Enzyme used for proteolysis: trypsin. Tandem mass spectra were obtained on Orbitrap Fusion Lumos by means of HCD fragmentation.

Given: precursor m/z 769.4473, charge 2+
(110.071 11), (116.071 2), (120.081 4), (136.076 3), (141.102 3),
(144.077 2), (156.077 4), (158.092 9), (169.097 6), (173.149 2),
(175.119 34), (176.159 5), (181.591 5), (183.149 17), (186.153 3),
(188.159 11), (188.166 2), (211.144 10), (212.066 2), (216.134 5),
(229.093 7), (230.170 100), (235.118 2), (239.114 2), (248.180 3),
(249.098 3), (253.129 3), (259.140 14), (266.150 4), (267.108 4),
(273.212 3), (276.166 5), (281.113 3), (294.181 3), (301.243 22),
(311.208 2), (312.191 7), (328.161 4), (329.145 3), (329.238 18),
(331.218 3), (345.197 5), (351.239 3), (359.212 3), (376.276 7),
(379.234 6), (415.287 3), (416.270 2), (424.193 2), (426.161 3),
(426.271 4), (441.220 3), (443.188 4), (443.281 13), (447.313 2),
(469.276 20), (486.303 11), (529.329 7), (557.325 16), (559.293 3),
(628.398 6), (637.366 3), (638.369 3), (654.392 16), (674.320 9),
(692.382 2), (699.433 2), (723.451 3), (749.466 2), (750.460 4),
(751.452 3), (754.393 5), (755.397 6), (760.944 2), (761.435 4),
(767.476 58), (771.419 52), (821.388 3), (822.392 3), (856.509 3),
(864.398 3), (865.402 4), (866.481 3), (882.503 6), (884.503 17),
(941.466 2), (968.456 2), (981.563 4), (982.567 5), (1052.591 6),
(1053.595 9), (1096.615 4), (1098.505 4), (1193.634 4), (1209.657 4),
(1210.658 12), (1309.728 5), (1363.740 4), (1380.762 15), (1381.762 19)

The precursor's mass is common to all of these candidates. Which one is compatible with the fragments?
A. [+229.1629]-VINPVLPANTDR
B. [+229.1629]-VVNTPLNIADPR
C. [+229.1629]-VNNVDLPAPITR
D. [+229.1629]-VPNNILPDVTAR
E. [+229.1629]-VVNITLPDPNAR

C, that is, [+229.1629]-VNNVDLPAPITR.

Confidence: confident, 99%
Fragment ions: 141.102: internal PA-CO, 158.092: y1-NH3, 169.097: internal PA, 175.119: y1, 183.149: internal LP-CO, 211.144: internal LP, 229.093: internal NN, 230.170: intact tag, 259.140: y2-NH3, 266.150: internal PAP, 276.166: y2, 294.181: internal PIT-H2O, 301.243: a1, 312.191: internal PIT, 328.161: internal NNV, 329.145: internal NVD, 329.238: b1, 379.234: internal LPAP, 415.287: a2, 443.188: internal NNVD, 443.281: b2, 469.276: y4-NH3, 486.303: y4, 529.329: a3, 557.325: b3, 637.366: y6-NH3, 654.392: y6, 749.466: y7-H2O, 754.393: b5-NH3, 767.476: y7, 771.419: b5, 856.509: a6, 882.503: y8, 884.503: b6, 981.563: b7, 1052.591: b8, 1209.657: y11
Probable co-eluting peptide: [+229.1629]-DVDDFFEHER [z=2] - 441.220: y3, 559.293: b3, 674.320: b4, 821.388: b5, 864.398: y6, 968.456: b6